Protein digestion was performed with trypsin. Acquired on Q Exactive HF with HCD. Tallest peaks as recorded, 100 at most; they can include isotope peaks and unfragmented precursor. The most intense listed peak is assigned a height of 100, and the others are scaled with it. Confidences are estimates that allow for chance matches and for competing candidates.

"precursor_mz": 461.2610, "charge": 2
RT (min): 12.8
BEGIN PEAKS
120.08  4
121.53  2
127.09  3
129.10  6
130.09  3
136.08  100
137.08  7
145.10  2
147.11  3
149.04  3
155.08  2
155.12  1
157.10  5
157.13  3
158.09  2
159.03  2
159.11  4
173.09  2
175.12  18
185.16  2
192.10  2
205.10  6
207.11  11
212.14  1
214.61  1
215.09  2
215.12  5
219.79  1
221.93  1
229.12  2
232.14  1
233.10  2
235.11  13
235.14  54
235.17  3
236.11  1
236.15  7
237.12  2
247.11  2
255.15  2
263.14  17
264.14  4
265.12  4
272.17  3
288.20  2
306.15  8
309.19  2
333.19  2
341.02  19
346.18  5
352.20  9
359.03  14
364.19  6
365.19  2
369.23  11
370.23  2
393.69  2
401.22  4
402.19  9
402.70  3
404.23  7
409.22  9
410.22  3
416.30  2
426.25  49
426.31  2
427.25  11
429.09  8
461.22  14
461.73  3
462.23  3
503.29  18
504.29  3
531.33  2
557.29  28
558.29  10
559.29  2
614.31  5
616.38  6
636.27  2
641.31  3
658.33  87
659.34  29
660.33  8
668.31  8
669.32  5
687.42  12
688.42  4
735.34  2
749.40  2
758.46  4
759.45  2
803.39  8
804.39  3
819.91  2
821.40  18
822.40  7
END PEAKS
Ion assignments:
m/z 136.08: immonium Y
m/z 137.08: immonium Y 13C
m/z 158.09: y1-NH3
m/z 175.12: y1
m/z 207.11: a2
m/z 232.14: y2
m/z 235.11: b2
m/z 236.11: b2 13C
m/z 306.15: b3
m/z 333.19: y3
m/z 401.22: b4-H2O
m/z 404.23: y4
m/z 503.29: y5
m/z 504.29: y5 13C
m/z 616.38: y6
m/z 687.42: y7
m/z 688.42: y7 13C
m/z 758.46: y8
Hits: {"YAAIVATGR": "99%"}
Formula: C41H68N12O12 | Theoretical neutral mass: 920.5080 Da | Explained intensity: 27% | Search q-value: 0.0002 | Neutral mass: 920.507 Da | Order not fixed by the main ion series: none
Likely interfering peptide: VYTMGPPR, 2+, precursor 460.74. Ions: b2 263.14, y2 272.17, b3 364.19, y3 369.23, y4 426.25, y5 557.29, y6 658.33, y7 821.40